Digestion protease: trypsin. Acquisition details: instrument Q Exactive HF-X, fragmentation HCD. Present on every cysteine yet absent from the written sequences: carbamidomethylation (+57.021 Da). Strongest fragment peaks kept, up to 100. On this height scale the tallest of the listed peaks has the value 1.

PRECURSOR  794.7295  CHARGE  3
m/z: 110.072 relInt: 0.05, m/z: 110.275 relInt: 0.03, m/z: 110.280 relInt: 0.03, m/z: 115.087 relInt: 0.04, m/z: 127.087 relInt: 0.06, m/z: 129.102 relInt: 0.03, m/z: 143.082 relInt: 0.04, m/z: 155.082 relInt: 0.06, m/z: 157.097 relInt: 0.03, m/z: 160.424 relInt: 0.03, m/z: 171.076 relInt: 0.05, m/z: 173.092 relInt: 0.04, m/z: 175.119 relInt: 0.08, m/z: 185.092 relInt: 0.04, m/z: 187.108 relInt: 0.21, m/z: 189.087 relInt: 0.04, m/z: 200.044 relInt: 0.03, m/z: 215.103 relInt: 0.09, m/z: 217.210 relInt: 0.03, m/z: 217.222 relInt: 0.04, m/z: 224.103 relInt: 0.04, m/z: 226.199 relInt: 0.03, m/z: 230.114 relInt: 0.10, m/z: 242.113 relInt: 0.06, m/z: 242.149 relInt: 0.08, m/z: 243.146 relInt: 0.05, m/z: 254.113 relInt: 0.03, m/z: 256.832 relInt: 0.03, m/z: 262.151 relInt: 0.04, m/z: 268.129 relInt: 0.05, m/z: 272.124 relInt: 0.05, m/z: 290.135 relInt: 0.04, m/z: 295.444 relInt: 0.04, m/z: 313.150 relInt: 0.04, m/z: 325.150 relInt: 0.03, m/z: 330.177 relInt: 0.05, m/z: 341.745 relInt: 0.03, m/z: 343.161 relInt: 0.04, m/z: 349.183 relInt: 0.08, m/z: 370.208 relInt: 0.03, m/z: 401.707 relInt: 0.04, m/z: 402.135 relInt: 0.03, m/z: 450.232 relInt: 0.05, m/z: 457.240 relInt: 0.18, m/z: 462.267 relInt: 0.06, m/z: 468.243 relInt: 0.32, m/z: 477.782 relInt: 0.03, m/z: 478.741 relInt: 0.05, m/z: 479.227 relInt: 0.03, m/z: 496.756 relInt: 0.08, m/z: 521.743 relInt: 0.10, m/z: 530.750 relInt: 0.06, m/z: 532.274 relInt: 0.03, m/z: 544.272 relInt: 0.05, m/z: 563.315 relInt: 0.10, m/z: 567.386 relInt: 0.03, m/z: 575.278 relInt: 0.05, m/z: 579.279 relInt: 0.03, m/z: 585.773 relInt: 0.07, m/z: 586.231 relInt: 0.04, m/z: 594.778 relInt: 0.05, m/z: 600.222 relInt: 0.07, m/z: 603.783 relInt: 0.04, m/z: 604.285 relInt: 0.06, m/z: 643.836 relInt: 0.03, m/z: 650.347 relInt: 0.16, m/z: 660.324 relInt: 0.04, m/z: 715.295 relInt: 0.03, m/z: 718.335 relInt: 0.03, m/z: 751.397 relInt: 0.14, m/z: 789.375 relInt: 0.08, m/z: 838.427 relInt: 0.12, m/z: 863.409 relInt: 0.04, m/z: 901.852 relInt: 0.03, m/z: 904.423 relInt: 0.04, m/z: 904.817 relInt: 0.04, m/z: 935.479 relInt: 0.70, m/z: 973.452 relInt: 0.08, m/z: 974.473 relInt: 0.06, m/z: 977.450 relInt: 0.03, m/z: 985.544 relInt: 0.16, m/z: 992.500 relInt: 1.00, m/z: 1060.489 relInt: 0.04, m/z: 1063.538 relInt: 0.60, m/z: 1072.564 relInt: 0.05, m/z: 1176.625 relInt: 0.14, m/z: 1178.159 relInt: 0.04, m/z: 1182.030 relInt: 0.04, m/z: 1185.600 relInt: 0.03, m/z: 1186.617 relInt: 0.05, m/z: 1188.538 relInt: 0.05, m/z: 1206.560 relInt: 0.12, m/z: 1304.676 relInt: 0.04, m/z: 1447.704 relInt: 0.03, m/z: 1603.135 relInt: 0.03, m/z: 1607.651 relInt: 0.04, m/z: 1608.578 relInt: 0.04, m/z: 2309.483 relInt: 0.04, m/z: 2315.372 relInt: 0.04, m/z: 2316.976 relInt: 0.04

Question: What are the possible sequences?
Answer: DVK[+114.0429]SSSASTTQLAGPSTSTLSSR
Conf.: 99%
Could also be: nothing close

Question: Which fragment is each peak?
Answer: 175.119 = y1 +R, 262.151 = y2 +S, 349.183 = y3 +S, 462.267 = y4 +L, 563.315 = y5 +T, 650.347 = y6 +S, 751.397 = y7 +T, 838.427 = y8 +S, 935.479 = y9 +P, 468.243 = y9(2+), 992.500 = y10 +G, 496.756 = y10(2+), 1063.538 = y11 +A, 532.274 = y11(2+), 1176.625 = y12 +L, 1304.676 = y13 +Q, 215.103 = b2 +DV, 457.240 = b3 +K[+114.0429], 544.272 = b4 +S, 718.335 = b6 +SS, 789.375 = b7 +A, 977.450 = b9 +ST, 1206.560 = b11 +TQ, 603.783 = b11(2+), 660.324 = b12(2+) +L, 1447.704 = b14 +AG, 643.836 = y13-H2O(2+), 1060.489 = b10-H2O, 530.750 = b10-H2O(2+), 1188.538 = b11-H2O, 594.778 = b11-H2O(2+), 187.108 = a2, 127.087 = int(GP-CO), 155.082 = int(GP), 157.097 = int(PS-CO), 171.076 = int(ST-H2O), 185.092 = int(PS), 189.087 = int(ST), 224.103 = int(GPS-H2O), 230.114 = int(TQ), 242.113 = int(GPS), 242.149 = int(QL), 272.124 = int(STT-H2O), 290.135 = int(STT), 313.150 = int(AGPS), 330.177 = int(K[+114.0429]S), 343.161 = int(GPST), 370.208 = int(QLAG), 604.285 = b11(2+)+i

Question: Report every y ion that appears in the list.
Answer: y1, y2, y3, y4, y5, y6, y7, y8, y9, y10, y11, y12 and y13.

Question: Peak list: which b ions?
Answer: b2, b3, b4, b6, b7, b9, b11, b12 and b14.

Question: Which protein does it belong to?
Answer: HLH transcription factor EBF/Olf-1 and related DNA binding proteins (A0A0F7SPP8), residues 1353 to 1375.